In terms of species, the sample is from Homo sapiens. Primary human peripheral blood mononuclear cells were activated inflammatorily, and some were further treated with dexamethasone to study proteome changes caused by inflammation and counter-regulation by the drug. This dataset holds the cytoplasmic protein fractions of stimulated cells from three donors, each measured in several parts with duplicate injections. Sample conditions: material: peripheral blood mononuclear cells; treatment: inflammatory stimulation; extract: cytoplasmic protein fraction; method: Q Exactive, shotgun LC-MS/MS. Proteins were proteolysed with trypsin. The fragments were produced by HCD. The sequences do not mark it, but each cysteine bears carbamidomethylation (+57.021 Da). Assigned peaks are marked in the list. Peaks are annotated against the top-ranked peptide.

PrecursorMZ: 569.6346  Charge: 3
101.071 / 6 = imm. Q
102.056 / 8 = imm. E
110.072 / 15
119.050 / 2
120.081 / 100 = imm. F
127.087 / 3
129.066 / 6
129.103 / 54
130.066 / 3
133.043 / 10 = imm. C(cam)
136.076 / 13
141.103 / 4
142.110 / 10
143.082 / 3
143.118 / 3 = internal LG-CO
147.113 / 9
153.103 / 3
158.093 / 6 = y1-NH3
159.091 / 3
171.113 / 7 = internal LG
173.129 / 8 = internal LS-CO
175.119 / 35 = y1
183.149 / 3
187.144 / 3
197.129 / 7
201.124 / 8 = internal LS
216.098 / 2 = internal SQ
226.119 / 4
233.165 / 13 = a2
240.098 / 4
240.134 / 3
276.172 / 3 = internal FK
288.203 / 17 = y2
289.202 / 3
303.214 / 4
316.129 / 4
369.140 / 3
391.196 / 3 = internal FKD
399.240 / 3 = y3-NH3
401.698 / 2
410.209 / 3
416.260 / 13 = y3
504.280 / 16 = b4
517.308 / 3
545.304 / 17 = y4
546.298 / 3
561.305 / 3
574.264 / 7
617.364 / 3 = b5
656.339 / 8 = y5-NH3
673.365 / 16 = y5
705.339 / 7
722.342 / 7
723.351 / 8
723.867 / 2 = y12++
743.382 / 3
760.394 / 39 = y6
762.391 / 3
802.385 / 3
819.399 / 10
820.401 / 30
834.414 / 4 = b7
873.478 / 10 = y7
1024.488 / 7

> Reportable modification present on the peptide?
None.

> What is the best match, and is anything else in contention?
LFKDLGCLSQEQLR, very strong, 99%

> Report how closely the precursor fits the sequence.
The calculated value is m/z 569.6347, and the resulting error is -0.1 ppm.

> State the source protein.
C-C chemokine receptor type 7 (CCR7, P32248), residues 340 to 353.

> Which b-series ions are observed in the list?
b4, b5 and b7.